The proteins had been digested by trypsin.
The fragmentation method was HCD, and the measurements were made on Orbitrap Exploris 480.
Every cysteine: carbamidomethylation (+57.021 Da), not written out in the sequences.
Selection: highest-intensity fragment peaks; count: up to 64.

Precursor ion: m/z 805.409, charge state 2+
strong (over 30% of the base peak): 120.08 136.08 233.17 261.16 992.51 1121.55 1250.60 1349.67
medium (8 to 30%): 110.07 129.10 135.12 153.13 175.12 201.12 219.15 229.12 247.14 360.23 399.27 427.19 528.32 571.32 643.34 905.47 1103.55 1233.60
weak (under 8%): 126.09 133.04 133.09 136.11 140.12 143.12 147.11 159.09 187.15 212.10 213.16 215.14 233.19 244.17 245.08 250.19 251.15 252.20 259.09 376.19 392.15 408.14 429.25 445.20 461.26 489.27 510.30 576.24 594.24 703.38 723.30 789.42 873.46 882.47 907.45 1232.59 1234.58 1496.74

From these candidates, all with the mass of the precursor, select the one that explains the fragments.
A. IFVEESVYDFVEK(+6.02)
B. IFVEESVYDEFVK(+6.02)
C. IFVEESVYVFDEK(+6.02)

Candidate B: IFVEESVYDEFVK(+6.02).

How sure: 99%
Fragment matches:
  153.13 y1 +K(+6.02)
  252.20 y2 +V
  399.27 y3 +F
  528.32 y4 +E
  643.34 y5 +D
  905.47 y7 +VY
  992.51 y8 +S
  1121.55 y9 +E
  1250.60 y10 +E
  1349.67 y11 +V
  1496.74 y12 +F
  261.16 b2 +IF
  360.23 b3 +V
  489.27 b4 +E
  135.12 y1-H2O
  136.11 y1-NH3
  510.30 y4-H2O
  1103.55 y9-H2O
  1232.59 y10-H2O
  233.17 a2
  201.12 internal VE-CO
  219.15 internal FV-CO
  229.12 internal VE
  245.08 internal DE
  247.14 internal FV
  259.09 internal EE
  376.19 internal FVE
  392.15 internal DEF
  408.14 internal YDE
  445.20 internal VEES
  120.08 F immonium
  136.08 Y immonium
  1233.60 y10-H2O 13C